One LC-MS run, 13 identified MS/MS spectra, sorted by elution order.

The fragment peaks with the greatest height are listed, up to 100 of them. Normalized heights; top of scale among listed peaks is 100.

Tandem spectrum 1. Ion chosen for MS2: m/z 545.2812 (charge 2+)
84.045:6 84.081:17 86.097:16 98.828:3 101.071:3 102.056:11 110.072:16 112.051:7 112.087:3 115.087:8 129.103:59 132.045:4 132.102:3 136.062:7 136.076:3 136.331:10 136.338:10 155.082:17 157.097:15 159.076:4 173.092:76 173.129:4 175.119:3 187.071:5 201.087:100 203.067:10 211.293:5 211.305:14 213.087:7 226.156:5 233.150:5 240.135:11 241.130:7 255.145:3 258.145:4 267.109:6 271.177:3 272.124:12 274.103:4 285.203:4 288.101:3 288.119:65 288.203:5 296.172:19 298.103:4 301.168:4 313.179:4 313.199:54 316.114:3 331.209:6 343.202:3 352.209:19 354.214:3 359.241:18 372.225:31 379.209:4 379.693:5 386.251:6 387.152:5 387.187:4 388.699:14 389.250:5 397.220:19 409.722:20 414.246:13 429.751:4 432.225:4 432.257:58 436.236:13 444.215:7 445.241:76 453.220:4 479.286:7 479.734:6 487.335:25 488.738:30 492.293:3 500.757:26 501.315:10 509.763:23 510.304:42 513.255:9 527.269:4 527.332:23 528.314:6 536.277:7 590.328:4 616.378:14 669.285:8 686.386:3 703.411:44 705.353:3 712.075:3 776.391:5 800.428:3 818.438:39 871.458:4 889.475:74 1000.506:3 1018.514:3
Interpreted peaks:
201.087 → b_2
445.241 → y_8^2+
173.092 → a_2
889.475 → y_8
703.411 → y_6
818.438 → y_7
500.757 → y_9-18^2+
487.335 → y_4
509.763 → y_9^2+
409.722 → y_7^2+
352.209 → y_6^2+
359.241 → y_3
84.081 → Imm-K-17
86.097 → Imm-L/I
616.378 → y_5
436.236 → y_8-18^2+
272.124 → b_3
102.056 → Imm-E
240.135 → internal EK-18
203.067 → internal DS
536.277 → parent-18^2+
479.734 → b_9^2+
84.045 → Imm-E-18
187.071 → internal AD
387.152 → b_4
288.203 → y_2
871.458 → y_8-18
258.145 → internal EK
274.103 → internal ADS
159.076 → internal AD-28
298.103 → internal EAD-18
1018.514 → y_9
316.114 → internal EAD
686.386 → y_6-17
271.177 → y_2-17
800.428 → y_7-18
132.102 → y_1
112.087 → Imm-R-17
1000.506 → y_9-18
343.202 → y_6-18^2+
Best candidate: AEADSEKARL - secure, 99%
Formula: C44H76N14O18; Share of listed intensity explained: 50%; Protein: Outer dense fiber protein 2 (ODF2, Q5BJF6)

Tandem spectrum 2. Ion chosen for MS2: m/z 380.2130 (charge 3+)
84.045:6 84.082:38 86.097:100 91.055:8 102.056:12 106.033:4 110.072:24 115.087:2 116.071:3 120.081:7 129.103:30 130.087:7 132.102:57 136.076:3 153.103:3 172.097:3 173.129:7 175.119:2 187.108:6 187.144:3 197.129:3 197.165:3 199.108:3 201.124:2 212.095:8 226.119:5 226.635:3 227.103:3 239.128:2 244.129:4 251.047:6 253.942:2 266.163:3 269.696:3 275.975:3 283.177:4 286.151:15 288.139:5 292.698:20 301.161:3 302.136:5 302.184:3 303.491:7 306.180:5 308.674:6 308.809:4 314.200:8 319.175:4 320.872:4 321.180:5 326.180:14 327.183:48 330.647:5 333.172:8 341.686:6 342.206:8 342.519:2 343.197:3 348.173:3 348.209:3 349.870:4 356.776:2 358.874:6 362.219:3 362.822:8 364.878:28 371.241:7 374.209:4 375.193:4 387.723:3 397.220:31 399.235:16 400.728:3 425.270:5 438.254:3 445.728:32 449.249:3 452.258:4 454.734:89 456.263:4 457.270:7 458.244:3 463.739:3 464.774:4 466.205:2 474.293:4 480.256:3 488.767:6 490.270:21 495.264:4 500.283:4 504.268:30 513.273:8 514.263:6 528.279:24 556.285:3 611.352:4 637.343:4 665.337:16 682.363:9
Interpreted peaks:
86.097 → Imm-L/I
454.734 → b_7^2+
132.102 → y_1
84.082 → Imm-K-17
445.728 → b_7-18^2+
397.220 → b_6^2+
504.268 → b_8^2+
528.279 → b_4
110.072 → Imm-H
399.235 → b_3
665.337 → b_5
286.151 → b_2
102.056 → Imm-E
333.172 → b_5^2+
457.270 → y_4-17
371.241 → a_3
84.045 → Imm-E-18
306.180 → y_5^2+
500.283 → a_4
474.293 → y_4
611.352 → y_5
244.129 → internal KD
495.264 → b_8-18^2+
637.343 → a_5
374.209 → parent-18^3+
480.256 → internal HKDV
266.163 → internal HK
343.197 → internal KDV
Best candidate: RELEHKDVL - secure, 99%
Formula: C49H83N15O16; Share of listed intensity explained: 55%; Protein: Dixin (DIXDC1, Q155Q3)

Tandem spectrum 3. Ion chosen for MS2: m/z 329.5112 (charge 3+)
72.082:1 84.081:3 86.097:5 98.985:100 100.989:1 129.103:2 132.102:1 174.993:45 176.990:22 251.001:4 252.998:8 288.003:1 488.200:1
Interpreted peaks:
86.097 → Imm-L/I
84.081 → Imm-K-17
488.200 → b_4
132.102 → y_1
Best candidate: KEDDPKAAL - probable, 90%
Formula: C42H71N11O16; Share of listed intensity explained: 5%; Protein: COP9 signalosome complex subunit 2 (COPS2, P61201)

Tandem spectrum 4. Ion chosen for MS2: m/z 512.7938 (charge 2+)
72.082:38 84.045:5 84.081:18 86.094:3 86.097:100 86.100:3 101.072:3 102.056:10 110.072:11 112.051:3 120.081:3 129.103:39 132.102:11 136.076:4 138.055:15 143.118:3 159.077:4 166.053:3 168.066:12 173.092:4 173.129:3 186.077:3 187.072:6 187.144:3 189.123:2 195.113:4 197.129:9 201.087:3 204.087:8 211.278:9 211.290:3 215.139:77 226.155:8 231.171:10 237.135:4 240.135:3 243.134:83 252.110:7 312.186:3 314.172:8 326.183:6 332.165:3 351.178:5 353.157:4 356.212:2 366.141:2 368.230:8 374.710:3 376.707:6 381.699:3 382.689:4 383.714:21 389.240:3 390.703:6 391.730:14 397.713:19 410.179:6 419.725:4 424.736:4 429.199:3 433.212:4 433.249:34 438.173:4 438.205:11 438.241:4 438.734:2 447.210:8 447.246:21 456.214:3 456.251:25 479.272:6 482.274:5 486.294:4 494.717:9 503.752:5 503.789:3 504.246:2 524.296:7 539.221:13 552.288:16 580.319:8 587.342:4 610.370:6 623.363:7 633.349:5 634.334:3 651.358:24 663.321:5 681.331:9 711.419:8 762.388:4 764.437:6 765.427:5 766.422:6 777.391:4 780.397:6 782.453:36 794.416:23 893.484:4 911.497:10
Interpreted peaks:
86.097 → Imm-L/I
243.134 → b_2
215.139 → a_2
72.082 → Imm-V
782.453 → y_7
456.251 → y_8^2+
794.416 → b_7
447.246 → b_8^2+
397.713 → b_7^2+
84.081 → Imm-K-17
391.730 → y_7^2+
110.072 → Imm-H
132.102 → y_1
231.171 → y_2
911.497 → y_8
102.056 → Imm-E
711.419 → y_6
368.230 → y_3
314.172 → b_3
252.110 → internal NH
610.370 → y_5
766.422 → a_7
479.272 → internal KNHV
764.437 → y_7-18
482.274 → y_4
765.427 → y_7-17
84.045 → Imm-E-18
351.178 → internal NHV
237.135 → internal HV
173.092 → internal AT
893.484 → b_8
777.391 → b_7-17
438.241 → b_8-18^2+
201.087 → internal EA
503.789 → parent-18^2+
438.734 → b_8-17^2+
356.212 → y_6^2+
Best candidate: IEATKNHVL - secure, 99%
Formula: C45H77N13O14; Share of listed intensity explained: 59%; Protein: Large ribosomal subunit protein mL37 (MRPL37, Q9BZE1)

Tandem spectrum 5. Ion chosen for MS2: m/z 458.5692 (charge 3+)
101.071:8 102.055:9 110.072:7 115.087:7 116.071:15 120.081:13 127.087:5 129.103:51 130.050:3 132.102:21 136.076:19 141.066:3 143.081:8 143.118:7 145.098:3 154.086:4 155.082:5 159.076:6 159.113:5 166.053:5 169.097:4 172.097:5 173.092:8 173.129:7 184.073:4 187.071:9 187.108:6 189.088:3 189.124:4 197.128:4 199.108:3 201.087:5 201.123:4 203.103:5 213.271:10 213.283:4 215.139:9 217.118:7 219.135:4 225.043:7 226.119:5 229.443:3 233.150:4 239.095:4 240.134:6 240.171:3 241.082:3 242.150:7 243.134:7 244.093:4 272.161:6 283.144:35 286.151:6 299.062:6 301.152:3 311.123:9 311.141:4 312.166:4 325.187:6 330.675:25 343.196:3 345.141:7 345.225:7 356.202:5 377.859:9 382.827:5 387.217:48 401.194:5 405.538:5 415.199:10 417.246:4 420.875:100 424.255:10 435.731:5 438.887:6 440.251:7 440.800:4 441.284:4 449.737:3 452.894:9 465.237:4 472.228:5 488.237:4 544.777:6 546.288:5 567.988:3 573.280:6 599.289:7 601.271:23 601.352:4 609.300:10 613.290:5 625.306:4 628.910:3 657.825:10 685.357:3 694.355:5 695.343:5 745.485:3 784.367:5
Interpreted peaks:
387.217 → y_6^2+
601.271 → b_4
132.102 → y_1
609.300 → y_9^2+
102.055 → Imm-E
452.894 → parent-17^3+
243.134 → y_2-18
286.151 → b_2
573.280 → a_4
544.777 → y_8^2+
546.288 → y_4
472.228 → b_3
613.290 → b_9-17^2+
417.246 → y_3
685.357 → y_5-17
Best candidate: REWEAREREL - secure, 99%
Formula: C58H92N20O19; Share of listed intensity explained: 20%; Protein: A-kinase anchor protein 13 (AKAP13, Q12802)

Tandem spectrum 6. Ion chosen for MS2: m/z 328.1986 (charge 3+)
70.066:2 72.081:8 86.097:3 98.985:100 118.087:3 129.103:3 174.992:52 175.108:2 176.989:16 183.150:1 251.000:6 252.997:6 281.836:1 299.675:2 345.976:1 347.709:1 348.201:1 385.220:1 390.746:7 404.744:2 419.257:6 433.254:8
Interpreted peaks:
433.254 → b_8^2+
72.081 → Imm-V
118.087 → y_1
86.097 → Imm-L/I
299.675 → b_5^2+
70.066 → Imm-P
175.108 → y_2
404.744 → b_7^2+
348.201 → b_6^2+
385.220 → b_3
Best candidate: RLDGRPIGV - probable, 85%; or ADRRVPIGV - outside chance, 5%
More than one peptide fits the precursor and some of the fragments.
Formula: C42H75N15O12; Share of listed intensity explained: 14%; Protein: Immunoglobulin superfamily DCC subclass member 3 (IGDCC3, Q8IVU1)

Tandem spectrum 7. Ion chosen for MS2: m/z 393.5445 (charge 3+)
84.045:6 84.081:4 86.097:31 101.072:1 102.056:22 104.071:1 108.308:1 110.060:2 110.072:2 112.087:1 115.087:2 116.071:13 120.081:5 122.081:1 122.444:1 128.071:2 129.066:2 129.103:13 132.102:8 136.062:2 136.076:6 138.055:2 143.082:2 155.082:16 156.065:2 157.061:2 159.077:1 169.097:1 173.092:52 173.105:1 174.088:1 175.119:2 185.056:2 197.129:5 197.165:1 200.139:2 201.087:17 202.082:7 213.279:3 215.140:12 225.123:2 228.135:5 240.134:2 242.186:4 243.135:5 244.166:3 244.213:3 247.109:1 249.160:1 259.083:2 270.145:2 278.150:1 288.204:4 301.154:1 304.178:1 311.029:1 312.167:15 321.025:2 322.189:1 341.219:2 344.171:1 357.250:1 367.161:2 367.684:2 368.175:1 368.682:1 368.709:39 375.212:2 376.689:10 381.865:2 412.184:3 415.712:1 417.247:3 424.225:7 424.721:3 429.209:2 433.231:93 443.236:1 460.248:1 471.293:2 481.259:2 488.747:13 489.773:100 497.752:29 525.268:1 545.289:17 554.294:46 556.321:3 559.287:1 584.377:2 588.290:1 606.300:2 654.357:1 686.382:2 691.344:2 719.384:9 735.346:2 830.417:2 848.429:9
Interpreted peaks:
489.773 → y_7^2+
433.231 → y_6^2+
173.092 → a_2
554.294 → y_8^2+
368.709 → y_5^2+
86.097 → Imm-L/I
102.056 → Imm-E
201.087 → b_2
545.289 → y_8-18^2+
215.140 → internal EI-28
848.429 → y_6-17
719.384 → y_5-17
132.102 → y_1
424.225 → y_6-18^2+
84.045 → Imm-E-18
136.076 → Imm-Y
243.135 → internal EI
288.204 → y_2
556.321 → y_4-17
424.721 → y_6-17^2+
417.247 → y_3
225.123 → internal EI-18
481.259 → y_7-17^2+
112.087 → Imm-R-17
Best candidate: AEIEYRERL - secure, 99%
Formula: C51H83N15O17; Share of listed intensity explained: 68%; Protein: Proton-coupled zinc antiporter SLC30A9, mitochondrial (SLC30A9, Q6PML9)

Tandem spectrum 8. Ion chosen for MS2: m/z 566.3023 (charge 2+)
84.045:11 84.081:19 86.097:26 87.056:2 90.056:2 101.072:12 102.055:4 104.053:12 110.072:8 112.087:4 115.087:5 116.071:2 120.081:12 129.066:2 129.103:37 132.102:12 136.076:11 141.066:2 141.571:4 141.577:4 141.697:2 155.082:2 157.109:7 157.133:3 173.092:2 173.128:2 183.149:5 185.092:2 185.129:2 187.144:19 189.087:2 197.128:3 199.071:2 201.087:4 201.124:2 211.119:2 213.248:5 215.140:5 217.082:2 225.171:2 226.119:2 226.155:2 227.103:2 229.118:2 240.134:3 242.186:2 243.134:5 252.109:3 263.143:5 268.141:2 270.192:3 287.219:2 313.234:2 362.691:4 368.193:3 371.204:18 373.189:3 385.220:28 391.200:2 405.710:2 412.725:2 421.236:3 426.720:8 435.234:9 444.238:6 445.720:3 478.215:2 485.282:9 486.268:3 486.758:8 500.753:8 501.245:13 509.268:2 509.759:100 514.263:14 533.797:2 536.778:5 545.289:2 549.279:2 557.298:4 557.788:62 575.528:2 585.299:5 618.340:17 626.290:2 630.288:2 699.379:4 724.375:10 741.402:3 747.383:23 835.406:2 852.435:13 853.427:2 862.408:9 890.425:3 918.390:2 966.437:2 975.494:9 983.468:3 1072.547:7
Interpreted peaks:
557.788 → parent-17^2+
385.220 → b_3
86.097 → Imm-L/I
747.383 → y_6
371.204 → b_6^2+
618.340 → y_5
514.263 → b_4
852.435 → b_7-17
132.102 → y_1
101.072 → Imm-Q
104.053 → Imm-M
84.045 → Imm-E-18
724.375 → b_6-17
975.494 → y_8
862.408 → y_7
435.234 → b_7^2+
426.720 → b_7-17^2+
500.753 → b_8^2+
263.143 → y_2
585.299 → b_5
102.055 → Imm-E
557.298 → parent-18^2+
201.087 → internal EA
362.691 → b_6-17^2+
112.087 → Imm-R-17
741.402 → b_6
270.192 → b_2
368.193 → b_3-17
486.268 → a_4
983.468 → b_8-17
373.189 → y_3-18
229.118 → internal LD
201.124 → internal LD-28
173.092 → internal EA-28
391.200 → y_3
Best candidate: RLDEARQML - secure, 99%
Formula: C46H82N16O15S; Share of listed intensity explained: 47%; Protein: Nuclear pore complex protein Nup85 (NUP85, Q9BW27)

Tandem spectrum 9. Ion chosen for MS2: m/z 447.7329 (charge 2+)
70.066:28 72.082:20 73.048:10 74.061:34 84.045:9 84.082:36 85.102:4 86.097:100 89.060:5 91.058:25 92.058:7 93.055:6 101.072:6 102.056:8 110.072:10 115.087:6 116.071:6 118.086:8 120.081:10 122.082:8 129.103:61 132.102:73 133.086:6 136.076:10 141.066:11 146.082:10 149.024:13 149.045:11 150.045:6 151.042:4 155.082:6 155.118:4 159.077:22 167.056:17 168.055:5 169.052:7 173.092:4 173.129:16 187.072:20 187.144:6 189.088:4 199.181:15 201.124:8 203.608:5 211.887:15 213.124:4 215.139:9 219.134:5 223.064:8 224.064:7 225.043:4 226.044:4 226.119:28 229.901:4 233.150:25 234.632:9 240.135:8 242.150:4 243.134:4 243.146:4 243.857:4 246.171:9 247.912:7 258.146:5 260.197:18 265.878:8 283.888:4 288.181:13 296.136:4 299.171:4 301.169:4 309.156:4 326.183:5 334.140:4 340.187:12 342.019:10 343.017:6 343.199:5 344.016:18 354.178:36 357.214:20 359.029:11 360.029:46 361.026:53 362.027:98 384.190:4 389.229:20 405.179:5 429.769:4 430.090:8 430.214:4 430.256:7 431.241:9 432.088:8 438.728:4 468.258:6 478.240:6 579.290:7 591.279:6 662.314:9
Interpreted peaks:
86.097 → Imm-L/I
132.102 → y_1
84.082 → Imm-K-17
74.061 → Imm-T
233.150 → y_2
120.081 → Imm-F
215.139 → y_2-18
662.314 → b_6
84.045 → Imm-E-18
102.056 → Imm-E
240.135 → b_2-18
591.279 → b_5
258.146 → b_2
343.199 → y_4-18
438.728 → parent-18^2+
Best candidate: KEFEGATL - probable, 90%
Formula: C40H63N9O14; Share of listed intensity explained: 25%; Protein: Amyloid beta precursor protein binding family B member 2 (APBB2, Q92870)

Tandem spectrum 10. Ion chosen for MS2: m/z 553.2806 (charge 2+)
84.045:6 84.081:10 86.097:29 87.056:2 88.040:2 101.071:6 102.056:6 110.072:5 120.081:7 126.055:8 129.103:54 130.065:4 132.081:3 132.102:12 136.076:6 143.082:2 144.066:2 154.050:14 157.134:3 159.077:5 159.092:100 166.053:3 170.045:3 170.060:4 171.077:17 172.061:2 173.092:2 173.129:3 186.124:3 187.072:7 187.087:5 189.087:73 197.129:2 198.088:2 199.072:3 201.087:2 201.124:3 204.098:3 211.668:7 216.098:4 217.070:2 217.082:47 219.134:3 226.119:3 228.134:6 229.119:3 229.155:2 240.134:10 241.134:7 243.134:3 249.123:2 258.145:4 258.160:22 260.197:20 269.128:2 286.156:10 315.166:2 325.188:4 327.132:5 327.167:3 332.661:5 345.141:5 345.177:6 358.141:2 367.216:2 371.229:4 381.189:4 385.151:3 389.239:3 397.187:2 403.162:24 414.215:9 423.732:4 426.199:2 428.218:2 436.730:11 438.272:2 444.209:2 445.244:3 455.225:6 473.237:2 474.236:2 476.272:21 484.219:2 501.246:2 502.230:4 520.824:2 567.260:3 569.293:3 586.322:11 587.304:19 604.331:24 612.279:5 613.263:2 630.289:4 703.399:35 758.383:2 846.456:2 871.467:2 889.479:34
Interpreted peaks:
159.092 → Imm-W
189.087 → a_2
217.082 → b_2
703.399 → y_6
889.479 → y_7
86.097 → Imm-L/I
604.331 → y_5
403.162 → b_3
258.160 → internal WV-28
476.272 → y_4
260.197 → y_2
587.304 → y_5-17
132.102 → y_1
436.730 → y_7-17^2+
586.322 → y_5-18
240.134 → internal EK-18
84.081 → Imm-K-17
286.156 → internal WV
414.215 → internal WVQ
101.071 → Imm-Q
102.056 → Imm-E
345.177 → internal SEK
84.045 → Imm-E-18
228.134 → internal VQ
345.141 → internal QSE
612.279 → b_5-18
327.132 → internal QSE-18
502.230 → b_4
630.289 → b_5
371.229 → y_3-18
216.098 → internal QS
258.145 → internal EK
327.167 → internal SEK-18
445.244 → y_7^2+
385.151 → b_3-18
389.239 → y_3
199.072 → b_2-18
198.088 → internal QS-18
871.467 → y_7-18
444.209 → internal VQSE
474.236 → a_4
473.237 → internal QSEK
315.166 → internal VQS
484.219 → b_4-18
501.246 → y_8-17^2+
613.263 → b_5-17
Best candidate: SEWVQSEKL - secure, 99%
Formula: C49H76N12O17; Share of listed intensity explained: 71%; Protein: Malonyl-CoA decarboxylase, mitochondrial (MLYCD, O95822)

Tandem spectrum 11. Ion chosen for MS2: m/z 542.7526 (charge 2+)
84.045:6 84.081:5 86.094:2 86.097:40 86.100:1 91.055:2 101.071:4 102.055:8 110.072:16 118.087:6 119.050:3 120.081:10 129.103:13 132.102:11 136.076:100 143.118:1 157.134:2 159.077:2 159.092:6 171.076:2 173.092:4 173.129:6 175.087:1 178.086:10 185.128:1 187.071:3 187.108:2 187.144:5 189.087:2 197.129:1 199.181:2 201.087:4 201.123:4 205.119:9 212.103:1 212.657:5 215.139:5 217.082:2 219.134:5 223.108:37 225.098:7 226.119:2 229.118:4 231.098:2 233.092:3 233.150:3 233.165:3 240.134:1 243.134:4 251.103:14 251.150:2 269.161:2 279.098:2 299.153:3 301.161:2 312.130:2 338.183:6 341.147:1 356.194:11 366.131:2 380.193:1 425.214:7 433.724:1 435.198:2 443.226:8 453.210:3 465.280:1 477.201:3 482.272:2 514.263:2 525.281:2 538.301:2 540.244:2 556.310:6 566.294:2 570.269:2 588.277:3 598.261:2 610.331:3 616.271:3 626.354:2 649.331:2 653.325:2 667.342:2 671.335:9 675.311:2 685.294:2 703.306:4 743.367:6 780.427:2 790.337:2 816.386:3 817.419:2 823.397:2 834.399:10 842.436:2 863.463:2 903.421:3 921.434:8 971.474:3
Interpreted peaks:
136.076 → Imm-Y
86.097 → Imm-L/I
223.108 → a_2
110.072 → Imm-H
251.103 → b_2
356.194 → y_3
132.102 → y_1
834.399 → y_7
671.335 → y_6
921.434 → y_8
443.226 → y_4
225.098 → internal SH
425.214 → y_4-18
338.183 → y_3-18
556.310 → y_5
219.134 → y_2
229.118 → internal DL
201.123 → y_2-18
453.210 → internal DLSH
903.421 → y_8-18
816.386 → y_7-18
477.201 → b_8^2+
233.092 → b_2-18
279.098 → internal YD
653.325 → y_6-18
312.130 → internal SHS
538.301 → y_5-18
366.131 → internal SYD
Best candidate: YSYDLSHSL - secure, 99%
Formula: C49H69N11O17; Share of listed intensity explained: 60%; Protein: Polyphosphoinositide phosphatase (FIG4, Q92562)

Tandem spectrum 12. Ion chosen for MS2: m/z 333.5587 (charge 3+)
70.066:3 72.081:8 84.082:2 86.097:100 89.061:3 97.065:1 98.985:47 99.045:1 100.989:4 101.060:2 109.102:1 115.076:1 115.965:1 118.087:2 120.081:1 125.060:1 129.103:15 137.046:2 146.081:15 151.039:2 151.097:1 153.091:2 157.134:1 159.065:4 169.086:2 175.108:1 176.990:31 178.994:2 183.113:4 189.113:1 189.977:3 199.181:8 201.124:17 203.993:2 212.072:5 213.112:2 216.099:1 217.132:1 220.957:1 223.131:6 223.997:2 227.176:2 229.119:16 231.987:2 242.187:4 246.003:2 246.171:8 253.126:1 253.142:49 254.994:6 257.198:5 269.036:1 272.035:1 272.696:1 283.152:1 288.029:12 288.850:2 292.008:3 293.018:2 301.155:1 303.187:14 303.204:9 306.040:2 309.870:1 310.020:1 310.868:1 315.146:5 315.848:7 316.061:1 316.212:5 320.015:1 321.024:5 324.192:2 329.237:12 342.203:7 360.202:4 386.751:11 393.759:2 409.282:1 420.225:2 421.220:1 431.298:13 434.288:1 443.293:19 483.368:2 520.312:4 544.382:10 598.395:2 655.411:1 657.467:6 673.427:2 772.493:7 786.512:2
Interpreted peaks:
86.097 → Imm-L/I
443.293 → y_8^2+
431.298 → y_4
329.237 → y_6^2+
386.751 → y_7^2+
544.382 → y_5
303.204 → y_3
199.181 → a_2
72.081 → Imm-V
342.203 → b_3
772.493 → y_7
657.467 → y_6
118.087 → y_1
483.368 → internal LIKK
84.082 → Imm-K-17
324.192 → b_3-18
227.176 → b_2
434.288 → y_8-18^2+
175.108 → y_2
272.696 → y_5^2+
Best candidate: ILDLIKKGV - secure, 99%
Formula: C47H87N11O12; Share of listed intensity explained: 37%; Protein: Probable ATP-dependent RNA helicase DDX6 (DDX6, P26196)

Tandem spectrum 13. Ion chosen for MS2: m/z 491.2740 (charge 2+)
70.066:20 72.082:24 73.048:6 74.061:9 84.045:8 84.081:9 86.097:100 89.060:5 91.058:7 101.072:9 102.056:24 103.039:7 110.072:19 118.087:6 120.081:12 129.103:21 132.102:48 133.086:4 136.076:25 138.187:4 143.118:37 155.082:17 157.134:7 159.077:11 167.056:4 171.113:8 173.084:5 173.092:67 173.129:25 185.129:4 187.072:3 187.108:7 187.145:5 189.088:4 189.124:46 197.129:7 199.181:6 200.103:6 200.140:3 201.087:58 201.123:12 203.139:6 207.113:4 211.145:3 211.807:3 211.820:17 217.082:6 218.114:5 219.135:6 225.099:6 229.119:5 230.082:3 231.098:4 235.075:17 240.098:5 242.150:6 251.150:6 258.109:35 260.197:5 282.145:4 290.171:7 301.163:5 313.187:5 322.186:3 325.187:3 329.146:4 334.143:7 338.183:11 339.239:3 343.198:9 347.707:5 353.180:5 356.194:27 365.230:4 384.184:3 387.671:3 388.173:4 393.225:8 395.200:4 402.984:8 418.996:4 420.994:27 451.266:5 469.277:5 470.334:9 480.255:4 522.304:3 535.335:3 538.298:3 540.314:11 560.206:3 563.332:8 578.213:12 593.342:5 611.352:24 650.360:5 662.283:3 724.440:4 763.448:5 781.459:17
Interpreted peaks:
86.097 → Imm-L/I
173.092 → a_2
201.087 → b_2
132.102 → y_1
143.118 → internal GL-28
258.109 → b_3
356.194 → y_3
611.352 → y_6
102.056 → Imm-E
110.072 → Imm-H
781.459 → y_8
201.123 → y_2-18
540.314 → y_5
338.183 → y_3-18
159.077 → internal EG-28
171.113 → internal GL
84.045 → Imm-E-18
393.225 → internal AALH
157.134 → internal LA-28
242.150 → internal GLA
219.135 → y_2
225.099 → internal HS
251.150 → internal LH
240.098 → b_3-18
451.266 → y_4-18
353.180 → b_4-18
763.448 → y_8-18
313.187 → internal GLAA
593.342 → y_6-18
469.277 → y_4
185.129 → internal LA
724.440 → y_7
187.072 → internal EG
322.186 → internal ALH
522.304 → y_5-18
Best candidate: AEGLAALHSL - secure, 99%
Formula: C43H72N12O14; Share of listed intensity explained: 53%; Protein: MMS19 nucleotide excision repair protein homolog (MMS19, Q96T76)

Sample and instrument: Taxon: Homo sapiens. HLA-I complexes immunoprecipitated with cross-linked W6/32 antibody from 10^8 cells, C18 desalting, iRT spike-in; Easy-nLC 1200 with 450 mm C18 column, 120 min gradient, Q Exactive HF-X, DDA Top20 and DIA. Experimental condition: strain: HAP1; material: cultured cells; extract: HLA class I immunopeptides (W6/32 immunoprecipitation). There was no protease digestion in this experiment. Precursor fragmentation: HCD.